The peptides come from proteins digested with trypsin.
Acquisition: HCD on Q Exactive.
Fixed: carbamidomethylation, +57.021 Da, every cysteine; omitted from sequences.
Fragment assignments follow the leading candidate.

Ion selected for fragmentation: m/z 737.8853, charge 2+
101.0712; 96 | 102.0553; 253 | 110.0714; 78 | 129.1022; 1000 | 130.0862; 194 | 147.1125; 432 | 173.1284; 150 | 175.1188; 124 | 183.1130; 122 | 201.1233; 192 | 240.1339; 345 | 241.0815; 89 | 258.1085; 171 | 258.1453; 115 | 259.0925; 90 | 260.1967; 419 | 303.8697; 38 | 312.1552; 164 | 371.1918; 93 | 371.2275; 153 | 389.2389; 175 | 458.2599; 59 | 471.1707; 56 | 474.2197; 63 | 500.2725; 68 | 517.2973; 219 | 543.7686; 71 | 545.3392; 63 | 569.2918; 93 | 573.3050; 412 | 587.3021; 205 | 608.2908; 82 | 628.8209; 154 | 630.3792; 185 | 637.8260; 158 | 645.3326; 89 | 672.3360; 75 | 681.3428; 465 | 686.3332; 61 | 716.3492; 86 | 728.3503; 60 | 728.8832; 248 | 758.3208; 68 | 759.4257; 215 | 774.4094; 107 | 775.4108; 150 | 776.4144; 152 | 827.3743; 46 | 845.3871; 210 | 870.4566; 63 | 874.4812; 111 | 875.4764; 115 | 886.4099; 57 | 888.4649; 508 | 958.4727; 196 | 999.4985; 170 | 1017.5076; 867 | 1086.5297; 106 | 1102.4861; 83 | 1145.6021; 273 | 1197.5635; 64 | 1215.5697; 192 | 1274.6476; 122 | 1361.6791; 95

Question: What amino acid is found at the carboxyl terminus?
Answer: Residue: lysine (K).

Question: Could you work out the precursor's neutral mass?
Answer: 1473.756 Da, obtained as 2 × (m/z − 1.00728).

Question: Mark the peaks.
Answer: y1 (147.1125) | y2 (260.1967) | y3 (389.2389) | y4 (517.2973) | y5 (630.3792) | y6 (759.4257) | y7 (888.4649) | y8 (1017.5076) | y9 (1145.6021) | y9++ (573.3050) | y10 (1274.6476) | y10++ (637.8260) | y11 (1361.6791) | y11++ (681.3428) | b2 (201.1233) | b4 (458.2599) | b5 (587.3021) | b6 (716.3492) | b7 (845.3871) | b8 (958.4727) | b9 (1086.5297) | b9++ (543.7686) | b10 (1215.5697) | b10++ (608.2908) | y1-H2O (129.1022) | y1-NH3 (130.0862) | y3-H2O (371.2275) | y4-NH3 (500.2725) | y7-H2O (870.4566) | y8-H2O (999.4985) | y10-H2O++ (628.8209) | y11-H2O++ (672.3360) | b2-H2O (183.1130) | b3-H2O (312.1552) | b5-H2O (569.2918) | b7-H2O (827.3743) | b10-H2O (1197.5635) | a2 (173.1284) | precursor-H2O++ (728.8832) | EK-H2O internal (240.1339) | EE-H2O internal (241.0815) | QE internal (258.1085) | EK internal (258.1453) | EE internal (259.0925) | EIQ internal (371.1918) | SEKE internal (474.2197) | Q immonium (101.0712) | E immonium (102.0553)

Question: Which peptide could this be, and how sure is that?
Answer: LSEKEEEIQELK
ID confidence: almost certain, 99%

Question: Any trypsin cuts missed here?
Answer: Cleavage was missed after K4, for a total of 1.

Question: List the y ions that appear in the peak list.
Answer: y1, y2, y3, y4, y5, y6, y7, y8, y9, y10 and y11.